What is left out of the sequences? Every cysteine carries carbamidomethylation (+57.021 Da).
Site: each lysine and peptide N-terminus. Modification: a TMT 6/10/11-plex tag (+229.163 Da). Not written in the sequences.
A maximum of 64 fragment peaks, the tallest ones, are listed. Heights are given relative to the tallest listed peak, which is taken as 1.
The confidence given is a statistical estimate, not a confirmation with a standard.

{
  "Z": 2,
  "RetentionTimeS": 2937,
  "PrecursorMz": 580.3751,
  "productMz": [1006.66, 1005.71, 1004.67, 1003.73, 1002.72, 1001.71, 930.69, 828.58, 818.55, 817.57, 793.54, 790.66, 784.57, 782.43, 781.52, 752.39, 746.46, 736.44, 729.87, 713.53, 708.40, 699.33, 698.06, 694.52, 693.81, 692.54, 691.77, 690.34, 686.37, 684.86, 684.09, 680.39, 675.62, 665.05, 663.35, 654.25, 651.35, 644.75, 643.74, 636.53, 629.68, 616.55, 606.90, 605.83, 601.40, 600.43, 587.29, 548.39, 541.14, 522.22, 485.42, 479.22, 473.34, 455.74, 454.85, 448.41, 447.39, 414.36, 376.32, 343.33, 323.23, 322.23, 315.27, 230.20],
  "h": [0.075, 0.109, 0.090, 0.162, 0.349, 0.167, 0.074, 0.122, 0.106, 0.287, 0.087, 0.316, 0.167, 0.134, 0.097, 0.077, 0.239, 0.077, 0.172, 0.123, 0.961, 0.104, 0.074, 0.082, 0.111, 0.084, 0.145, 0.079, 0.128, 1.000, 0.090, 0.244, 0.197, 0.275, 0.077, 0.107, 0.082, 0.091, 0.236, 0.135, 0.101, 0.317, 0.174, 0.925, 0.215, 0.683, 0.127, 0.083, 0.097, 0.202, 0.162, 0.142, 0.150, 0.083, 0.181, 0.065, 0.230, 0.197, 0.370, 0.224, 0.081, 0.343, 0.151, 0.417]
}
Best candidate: LAADLAK
Estimated confidence: 90%
Modified residues: only the fixed ones
Molecular formula: C47[13C]8H96N10[15N]2O14
Calculated mass: 1158.7378 Da
Error: -1.9 ppm
Share of listed intensity explained: 26%
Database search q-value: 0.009
Residues whose order the peaks leave open: none
Ion assignments:
  600.43 b4+
  376.32 y1+
  817.57 y6+
  746.46 y5+
  447.39 y2+
  343.33 b1+
  601.40 b4+ isotope
  675.62 y4+
  414.36 b2+
  784.57 b6+
  485.42 b3+
  315.27 a1+
  713.53 b5+
  818.55 y6+ isotope
  448.41 y2+ isotope

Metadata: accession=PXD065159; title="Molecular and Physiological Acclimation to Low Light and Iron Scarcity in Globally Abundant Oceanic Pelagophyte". Origin (species): Pelagomonas calceolata. Conditions of this sample: strain: CCMP1756; material: cells; medium: Aquil synthetic seawater; mixed conditions: iron replete, deplete and resupply at high and low light, day and night, plus pooled reference; fraction: 3. The proteins were cleaved with trypsin. Acquisition details: instrument LTQ Orbitrap Velos, fragmentation CID. Fragments were measured at unit resolution, so match them within 0.5 m/z.